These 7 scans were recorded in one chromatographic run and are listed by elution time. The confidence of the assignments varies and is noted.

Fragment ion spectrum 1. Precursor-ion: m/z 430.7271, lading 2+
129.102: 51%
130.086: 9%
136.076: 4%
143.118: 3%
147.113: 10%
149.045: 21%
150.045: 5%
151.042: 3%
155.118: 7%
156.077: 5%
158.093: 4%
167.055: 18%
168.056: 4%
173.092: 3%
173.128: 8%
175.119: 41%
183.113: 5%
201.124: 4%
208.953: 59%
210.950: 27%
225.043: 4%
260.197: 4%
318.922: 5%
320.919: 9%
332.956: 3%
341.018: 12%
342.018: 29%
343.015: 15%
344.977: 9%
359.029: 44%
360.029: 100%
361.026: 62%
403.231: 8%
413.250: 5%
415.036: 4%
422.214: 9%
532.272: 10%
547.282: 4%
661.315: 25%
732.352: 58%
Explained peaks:
175.12 y1+
403.23 y3+
532.27 y4+
661.32 y5+
732.35 y6+
158.09 y1-NH3+
183.11 b2-NH3+
422.21 prec-NH3++
Proposed sequence: KAEELDR
Confidence in the match: high

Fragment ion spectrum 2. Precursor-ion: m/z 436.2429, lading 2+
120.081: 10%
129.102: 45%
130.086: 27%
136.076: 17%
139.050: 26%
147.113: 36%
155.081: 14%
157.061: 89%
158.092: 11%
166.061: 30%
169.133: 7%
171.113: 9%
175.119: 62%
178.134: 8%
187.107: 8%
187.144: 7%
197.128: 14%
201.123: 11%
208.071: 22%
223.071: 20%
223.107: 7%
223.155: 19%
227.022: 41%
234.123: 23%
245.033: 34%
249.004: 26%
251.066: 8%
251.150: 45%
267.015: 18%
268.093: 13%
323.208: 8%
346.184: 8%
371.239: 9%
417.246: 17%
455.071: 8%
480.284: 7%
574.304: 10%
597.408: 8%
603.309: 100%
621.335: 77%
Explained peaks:
175.12 y1+
621.34 y5+
251.15 b2+
158.09 y1-NH3+
223.16 a2+
136.08 Imm-Y
Proposed sequence: LHPVYSR
Confidence in the match: low

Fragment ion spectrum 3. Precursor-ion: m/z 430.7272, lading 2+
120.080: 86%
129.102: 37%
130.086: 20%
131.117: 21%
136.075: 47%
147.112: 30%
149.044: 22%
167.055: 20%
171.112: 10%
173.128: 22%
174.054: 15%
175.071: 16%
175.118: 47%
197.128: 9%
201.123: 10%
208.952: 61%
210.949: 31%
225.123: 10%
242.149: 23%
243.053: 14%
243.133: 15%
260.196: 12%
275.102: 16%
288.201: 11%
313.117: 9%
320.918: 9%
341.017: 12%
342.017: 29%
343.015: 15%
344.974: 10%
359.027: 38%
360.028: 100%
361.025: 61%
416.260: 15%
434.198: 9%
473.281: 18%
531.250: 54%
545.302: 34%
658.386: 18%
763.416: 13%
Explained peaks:
175.12 y1+
288.20 y2+
416.26 y3+
545.30 y4+
658.39 y5+
175.07 a2+
Proposed sequence: DSLEQLR
Confidence in the match: fairly high

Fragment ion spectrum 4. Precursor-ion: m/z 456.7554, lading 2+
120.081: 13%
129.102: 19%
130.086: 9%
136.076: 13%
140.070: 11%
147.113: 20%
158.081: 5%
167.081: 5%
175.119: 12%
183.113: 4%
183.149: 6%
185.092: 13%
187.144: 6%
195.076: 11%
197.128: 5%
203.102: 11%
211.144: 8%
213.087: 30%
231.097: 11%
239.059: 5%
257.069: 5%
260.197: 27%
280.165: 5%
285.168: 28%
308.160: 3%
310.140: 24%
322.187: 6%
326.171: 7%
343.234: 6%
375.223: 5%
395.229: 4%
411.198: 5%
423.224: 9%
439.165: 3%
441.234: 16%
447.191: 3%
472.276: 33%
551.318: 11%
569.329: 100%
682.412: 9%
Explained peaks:
147.11 y1+
260.20 y2+
375.22 y3+
472.28 y4+
569.33 y5+
285.17 y5++
682.41 y6+
231.10 b2+
441.23 b4+
129.10 y1-H2O+
130.09 y1-NH3+
551.32 y5-H2O+
213.09 b2-H2O+
326.17 b3-H2O+
423.22 b4-H2O+
203.10 a2+
183.15 int LP-CO
211.14 int LP
310.14 int PPD
Proposed sequence: ETLPPDLK
Confidence in the match: high

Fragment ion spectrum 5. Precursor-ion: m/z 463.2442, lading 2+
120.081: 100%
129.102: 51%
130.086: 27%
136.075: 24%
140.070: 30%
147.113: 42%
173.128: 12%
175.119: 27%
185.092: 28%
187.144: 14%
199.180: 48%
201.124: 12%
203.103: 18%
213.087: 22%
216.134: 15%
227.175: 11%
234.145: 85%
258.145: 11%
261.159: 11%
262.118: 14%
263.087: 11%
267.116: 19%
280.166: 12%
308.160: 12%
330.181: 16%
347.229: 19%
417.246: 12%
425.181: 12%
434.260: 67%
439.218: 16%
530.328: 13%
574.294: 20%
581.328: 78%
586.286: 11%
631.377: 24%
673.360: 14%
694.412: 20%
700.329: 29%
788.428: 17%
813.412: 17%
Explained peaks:
175.12 y1+
417.25 y3+
530.33 y4+
631.38 y5+
267.12 a2+
120.08 Imm-F
Proposed sequence: M[+15.9949]FTILER
Confidence in the match: high

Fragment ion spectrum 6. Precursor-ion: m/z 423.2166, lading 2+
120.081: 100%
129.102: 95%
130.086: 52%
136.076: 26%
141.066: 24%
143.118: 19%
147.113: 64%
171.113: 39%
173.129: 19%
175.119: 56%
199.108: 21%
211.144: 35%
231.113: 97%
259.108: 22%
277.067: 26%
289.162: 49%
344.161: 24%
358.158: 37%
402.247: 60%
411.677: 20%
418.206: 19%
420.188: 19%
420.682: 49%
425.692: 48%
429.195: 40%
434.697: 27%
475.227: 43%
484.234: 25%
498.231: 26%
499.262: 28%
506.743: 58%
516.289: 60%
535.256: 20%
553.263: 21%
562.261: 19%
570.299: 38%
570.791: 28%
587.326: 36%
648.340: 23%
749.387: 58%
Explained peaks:
175.12 y1+
289.16 y2+
402.25 y3+
516.29 y4+
587.33 y5+
259.11 b2+
499.26 y4-NH3+
570.30 y5-NH3+
231.11 a2+
120.08 Imm-F
Proposed sequence: [-17.0265]-QFANLNR
Confidence in the match: high

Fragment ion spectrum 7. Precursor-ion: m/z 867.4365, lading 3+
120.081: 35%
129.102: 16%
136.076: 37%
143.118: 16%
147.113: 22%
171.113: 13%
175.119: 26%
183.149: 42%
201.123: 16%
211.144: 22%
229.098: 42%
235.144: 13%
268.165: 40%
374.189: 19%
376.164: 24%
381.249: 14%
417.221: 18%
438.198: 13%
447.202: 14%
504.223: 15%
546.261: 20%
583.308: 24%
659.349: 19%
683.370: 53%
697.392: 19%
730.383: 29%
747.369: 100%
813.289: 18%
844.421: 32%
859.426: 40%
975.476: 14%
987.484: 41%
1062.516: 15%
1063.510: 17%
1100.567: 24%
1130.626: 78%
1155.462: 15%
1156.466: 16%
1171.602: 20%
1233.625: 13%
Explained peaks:
175.12 y1+
417.22 y4+
546.26 y5+
659.35 y6+
730.38 y7+
859.43 y8+
987.48 y9+
1100.57 y10+
1171.60 y11+
697.39 b8+
844.42 b9+
Proposed sequence: PSSLLGAAM[+15.9949]PASTSAAALQEALENAGR
Confidence in the match: fairly high

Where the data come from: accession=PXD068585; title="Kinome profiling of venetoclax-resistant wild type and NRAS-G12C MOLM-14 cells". The sample derives from Homo sapiens. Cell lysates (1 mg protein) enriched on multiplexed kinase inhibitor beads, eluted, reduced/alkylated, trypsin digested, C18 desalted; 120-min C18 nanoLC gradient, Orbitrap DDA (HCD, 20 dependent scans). The sample: strain: MOLM-14; material: cells; genotype: NRAS G12C; extract: multiplexed kinase inhibitor bead enrichment. Digested with trypsin. Note that the data were acquired on Q Exactive HF with HCD fragmentation.